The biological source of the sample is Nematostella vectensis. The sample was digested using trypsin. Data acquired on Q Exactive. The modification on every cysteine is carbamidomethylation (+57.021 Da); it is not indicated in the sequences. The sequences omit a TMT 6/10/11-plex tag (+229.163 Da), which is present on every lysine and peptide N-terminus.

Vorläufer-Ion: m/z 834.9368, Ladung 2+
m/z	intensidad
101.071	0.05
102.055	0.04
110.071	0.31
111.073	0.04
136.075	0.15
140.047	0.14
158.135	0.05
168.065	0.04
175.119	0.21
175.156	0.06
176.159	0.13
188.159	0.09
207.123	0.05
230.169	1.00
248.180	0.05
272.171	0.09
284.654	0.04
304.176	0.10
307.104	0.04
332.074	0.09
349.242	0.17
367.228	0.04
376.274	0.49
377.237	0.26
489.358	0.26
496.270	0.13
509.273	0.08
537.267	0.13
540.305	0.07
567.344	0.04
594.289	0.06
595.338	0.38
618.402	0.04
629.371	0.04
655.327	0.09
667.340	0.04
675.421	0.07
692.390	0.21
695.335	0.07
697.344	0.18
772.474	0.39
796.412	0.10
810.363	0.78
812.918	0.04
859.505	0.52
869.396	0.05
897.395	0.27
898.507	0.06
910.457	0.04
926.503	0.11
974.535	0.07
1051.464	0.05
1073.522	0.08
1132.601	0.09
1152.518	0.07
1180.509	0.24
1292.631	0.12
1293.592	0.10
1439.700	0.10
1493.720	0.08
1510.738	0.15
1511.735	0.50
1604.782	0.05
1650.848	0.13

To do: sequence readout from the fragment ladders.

The precursor sits at m/z 834.9368 with charge 2+, so the neutral mass is 1667.859 Da.

y series from the C-terminal end, starting value H2O + H+ (19.018):
y1 376.274: +357.256 = K(+229.16)
y2 489.358: +113.084 = L/I
y3 618.402: +129.044 = E
y4 675.421: +57.019 = G
y5 772.474: +97.053 = P
y6 859.505: +87.031 = S
y7 974.535: +115.030 = D
y9 1132.601: +158.066 = a gap, perhaps A + S, or G + T
y10 1292.631: +160.030 = C(+57.02)
MH+ exceeds the last y ion by 376.24, corresponding to F with the terminal +229.16

b ladder as read from the N-terminus, with a proton (1.007) as the base:
b1 377.237: +376.230 = F with the terminal +229.16
b2 537.267: +160.030 = C(+57.02)
b3 594.289: +57.022 = G
b4 695.335: +101.046 = T
b5 810.363: +115.028 = D
b6 897.395: +87.032 = S
b8 1051.464: +154.069 = a gap, perhaps G + P
b9 1180.509: +129.045 = E
b10 1293.592: +113.083 = L/I
Subtracting water and the last b ion from MH+: 357.26 = K(+229.16)

The peptide FCGTDSPGEIK is the match, with a theoretical mass of 1667.859 Da. The mass differences alone cannot distinguish L from I.

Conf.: secure, 99%
Fragment annotation: 102.055 immonium E, 230.169 tag ion, 349.242 a1, 376.274 y1, 377.237 b1, 489.358 y2, 509.273 a2, 537.267 b2, 594.289 b3, 618.402 y3, 667.340 a4, 675.421 y4, 695.335 b4, 772.474 y5, 810.363 b5, 859.505 y6, 869.396 a6, 897.395 b6, 974.535 y7, 1051.464 b8, 1132.601 y9, 1152.518 a9, 1180.509 b9, 1292.631 y10, 1293.592 b10